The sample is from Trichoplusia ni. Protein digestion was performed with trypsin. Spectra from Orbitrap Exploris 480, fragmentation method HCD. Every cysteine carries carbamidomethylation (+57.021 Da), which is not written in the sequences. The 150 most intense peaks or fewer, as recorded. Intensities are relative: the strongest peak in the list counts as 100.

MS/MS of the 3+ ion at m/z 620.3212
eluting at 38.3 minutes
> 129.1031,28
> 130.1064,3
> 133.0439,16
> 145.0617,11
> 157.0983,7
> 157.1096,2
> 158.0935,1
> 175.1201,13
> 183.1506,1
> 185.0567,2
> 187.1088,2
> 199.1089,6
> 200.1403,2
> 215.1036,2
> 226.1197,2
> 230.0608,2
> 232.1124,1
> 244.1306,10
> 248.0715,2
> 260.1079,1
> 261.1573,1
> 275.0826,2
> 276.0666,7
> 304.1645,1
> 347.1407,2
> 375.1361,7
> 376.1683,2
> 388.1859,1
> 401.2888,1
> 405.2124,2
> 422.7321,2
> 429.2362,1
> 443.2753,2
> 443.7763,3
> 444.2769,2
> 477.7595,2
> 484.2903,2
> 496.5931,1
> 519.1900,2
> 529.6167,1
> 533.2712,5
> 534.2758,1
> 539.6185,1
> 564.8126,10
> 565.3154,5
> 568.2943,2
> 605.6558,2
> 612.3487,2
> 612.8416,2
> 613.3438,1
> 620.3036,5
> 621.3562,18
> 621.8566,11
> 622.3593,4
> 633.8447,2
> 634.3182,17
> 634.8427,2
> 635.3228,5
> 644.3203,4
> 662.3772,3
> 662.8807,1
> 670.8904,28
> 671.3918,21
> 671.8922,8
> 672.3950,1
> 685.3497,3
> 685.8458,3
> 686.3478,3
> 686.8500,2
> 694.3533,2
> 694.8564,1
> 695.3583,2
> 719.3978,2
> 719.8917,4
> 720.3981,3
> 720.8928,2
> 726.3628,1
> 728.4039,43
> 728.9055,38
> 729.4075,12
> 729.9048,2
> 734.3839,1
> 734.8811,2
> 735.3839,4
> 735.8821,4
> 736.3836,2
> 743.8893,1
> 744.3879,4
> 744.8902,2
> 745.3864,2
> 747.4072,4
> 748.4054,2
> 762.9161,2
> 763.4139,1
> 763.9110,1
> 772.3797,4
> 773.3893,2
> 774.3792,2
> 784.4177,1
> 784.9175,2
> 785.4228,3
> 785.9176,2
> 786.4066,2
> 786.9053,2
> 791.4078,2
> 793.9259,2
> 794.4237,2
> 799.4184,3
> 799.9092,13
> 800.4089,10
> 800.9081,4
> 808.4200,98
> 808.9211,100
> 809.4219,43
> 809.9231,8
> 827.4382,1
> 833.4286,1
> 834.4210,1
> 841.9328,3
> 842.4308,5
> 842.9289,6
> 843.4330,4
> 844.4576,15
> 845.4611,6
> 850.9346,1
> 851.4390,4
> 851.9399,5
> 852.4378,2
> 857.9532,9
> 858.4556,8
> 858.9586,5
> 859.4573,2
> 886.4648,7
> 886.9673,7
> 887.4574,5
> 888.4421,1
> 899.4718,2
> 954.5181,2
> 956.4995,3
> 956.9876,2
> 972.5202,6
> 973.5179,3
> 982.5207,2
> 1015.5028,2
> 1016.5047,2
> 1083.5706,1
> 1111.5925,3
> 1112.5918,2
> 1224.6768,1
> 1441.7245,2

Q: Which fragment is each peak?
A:
129.1031 → int GV-CO
130.1064 → int GV-CO 13C
133.0439 → imm. C(cam)
145.0617 → b2
157.0983 → int GV
157.1096 → y1-H2O
158.0935 → y1-NH3
175.1201 → y1
187.1088 → int DV-CO
215.1036 → int DV
226.1197 → b3-H2O
232.1124 → int VC-CO
244.1306 → b3
248.0715 → int CD-CO
260.1079 → int VC
276.0666 → int CD
304.1645 → y2
375.1361 → int VCD
388.1859 → y3-NH3
405.2124 → y3
422.7321 → y7++
477.7595 → y8-H2O++
484.2903 → int DVIR
519.1900 → b5
533.2712 → y4
534.2758 → y4 13C
564.8126 → y9++
565.3154 → y9++ 13C
612.3487 → y10-H2O++
612.8416 → y10-NH3++
613.3438 → y10-NH3++ 13C
634.3182 → y5
635.3228 → y5 13C
662.3772 → y11-NH3++
662.8807 → y11-NH3++ 13C
670.8904 → y11++
671.3918 → y11++ 13C
671.8922 → y11++ 13C2
672.3950 → y11++ 13C3
719.3978 → y12-H2O++
719.8917 → y12-NH3++
720.3981 → y12-NH3++ 13C
728.4039 → y12++
728.9055 → y12++ 13C
729.4075 → y12++ 13C2
729.9048 → y12++ 13C3
747.4072 → y6
748.4054 → y6 13C
799.4184 → y13-H2O++
799.9092 → y13-NH3++
800.4089 → y13-NH3++ 13C
800.9081 → y13-NH3++ 13C2
808.4200 → y13++
808.9211 → y13++ 13C
809.4219 → y13++ 13C2
809.9231 → y13++ 13C3
827.4382 → y7-NH3
842.9289 → b15++
843.4330 → b15++ 13C
844.4576 → y7
845.4611 → y7 13C
857.9532 → y14++
858.4556 → y14++ 13C
858.9586 → y14++ 13C2
859.4573 → y14++ 13C3
886.4648 → y15++
886.9673 → y15++ 13C
972.5202 → y8
973.5179 → y8 13C
1015.5028 → b9
1016.5047 → b9 13C
1111.5925 → y9-NH3
1112.5918 → y9-NH3 13C
1224.6768 → y10-NH3

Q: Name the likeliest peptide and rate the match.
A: SGVCDVIRQPLTQTER
ID confidence: confident, 99%
Not ruled out: none

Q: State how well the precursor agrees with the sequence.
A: The theoretical value, m/z 620.3195, yields a relative error of +2.7 ppm.

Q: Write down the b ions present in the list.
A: b2, b3, b5, b9 and b15.